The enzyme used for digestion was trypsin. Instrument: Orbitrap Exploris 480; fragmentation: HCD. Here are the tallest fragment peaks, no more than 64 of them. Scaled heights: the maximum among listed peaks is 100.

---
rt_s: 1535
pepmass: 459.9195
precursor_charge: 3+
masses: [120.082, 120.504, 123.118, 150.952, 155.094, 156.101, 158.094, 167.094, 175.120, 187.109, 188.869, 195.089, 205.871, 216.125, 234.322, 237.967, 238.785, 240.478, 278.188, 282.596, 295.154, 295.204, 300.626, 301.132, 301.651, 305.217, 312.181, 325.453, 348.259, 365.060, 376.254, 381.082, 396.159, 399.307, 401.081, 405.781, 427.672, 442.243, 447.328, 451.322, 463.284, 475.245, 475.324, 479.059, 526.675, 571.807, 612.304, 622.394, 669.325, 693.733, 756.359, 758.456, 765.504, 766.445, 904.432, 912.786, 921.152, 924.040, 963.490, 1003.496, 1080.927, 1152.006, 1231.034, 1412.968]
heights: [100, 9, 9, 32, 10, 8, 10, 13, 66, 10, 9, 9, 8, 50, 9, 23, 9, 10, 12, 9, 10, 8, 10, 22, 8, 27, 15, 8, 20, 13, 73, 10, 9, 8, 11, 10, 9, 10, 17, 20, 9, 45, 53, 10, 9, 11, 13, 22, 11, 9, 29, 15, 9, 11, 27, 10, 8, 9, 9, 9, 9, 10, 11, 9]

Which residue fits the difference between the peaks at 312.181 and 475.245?
A difference of 163.064 is observed; it matches tyrosine (Y), residue mass 163.063.

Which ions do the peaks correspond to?
120.08 (immonium F) | 158.09 (y1-NH3+) | 167.09 (int GH-CO) | 175.12 (y1+) | 195.09 (int GH) | 295.15 (y2-NH3+) | 301.13 (int HY) | 305.22 (intact tag) | 312.18 (y2+) | 348.26 (a1+) | 376.25 (b1+) | 447.33 (a2+) | 475.25 (y3+) | 475.32 (b2+) | 612.30 (y4+) | 622.39 (b3+) | 669.33 (y5+) | 756.36 (y6+) | 766.45 (b5+)

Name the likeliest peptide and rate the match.
(+304.21)-AVFSGHYHR
Conf.: almost certain

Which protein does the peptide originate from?
Serine/threonine-protein phosphatase CPPED1 (Cpped1, Q8BFS6), residues 241 to 249.

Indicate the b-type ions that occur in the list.
b1, b2, b3 and b5.